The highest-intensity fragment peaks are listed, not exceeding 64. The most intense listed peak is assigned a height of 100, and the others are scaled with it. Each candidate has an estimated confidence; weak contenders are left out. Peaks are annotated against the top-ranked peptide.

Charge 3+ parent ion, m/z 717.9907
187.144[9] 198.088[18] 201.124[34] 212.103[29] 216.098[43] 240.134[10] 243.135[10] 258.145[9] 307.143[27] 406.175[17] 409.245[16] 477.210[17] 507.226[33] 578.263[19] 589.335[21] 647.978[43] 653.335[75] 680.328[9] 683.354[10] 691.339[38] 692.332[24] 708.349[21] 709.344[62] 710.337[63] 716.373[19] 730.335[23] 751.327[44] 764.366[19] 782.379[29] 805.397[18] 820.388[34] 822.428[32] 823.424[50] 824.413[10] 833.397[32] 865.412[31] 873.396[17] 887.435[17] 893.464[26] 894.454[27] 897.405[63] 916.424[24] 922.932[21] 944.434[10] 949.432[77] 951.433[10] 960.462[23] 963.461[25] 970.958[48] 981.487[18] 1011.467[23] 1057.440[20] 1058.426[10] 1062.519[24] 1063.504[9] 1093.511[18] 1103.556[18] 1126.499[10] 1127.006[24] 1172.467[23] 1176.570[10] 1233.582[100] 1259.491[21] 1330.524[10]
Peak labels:
409.245	y3
653.335	y5
782.379	y6
897.405	y7
1057.440	y8
1172.467	y9
1259.491	y10
1330.524	y11
709.344	b6
822.428	b7
893.464	b8
589.335	y5-CH4SO
764.366	y6-H2O
691.339	b6-H2O
805.397	b7-NH3
963.461	b9-NH3
507.226	internal PM[Oxidation]YV
Suggested sequence: QAHLC[Carbamidomethyl]VLASN[Deamidated]C[Carbamidomethyl]DEPM[Oxidation]YVK
Confidence: highly likely
Modifications: carbamidomethylation on C5, deamidation on N10, carbamidomethylation on C11 and oxidation on M15
Chemical formula: C90H142N24O31S3
Theoretical neutral mass: 2150.9435 Da
Explained intensity: 31%
Bonds covered: 9 of 17
Organism: Homo sapiens
Stretches of unproven order: Q1-V6, P14-M15, Y16-K18

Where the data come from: The sample comes from Homo sapiens. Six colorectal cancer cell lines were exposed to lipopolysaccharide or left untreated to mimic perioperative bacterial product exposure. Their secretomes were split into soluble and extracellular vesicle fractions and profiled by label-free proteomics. Sample conditions: health: colorectal cancer. Proteins were subjected to digestion with trypsin. Acquired on Q Exactive with HCD.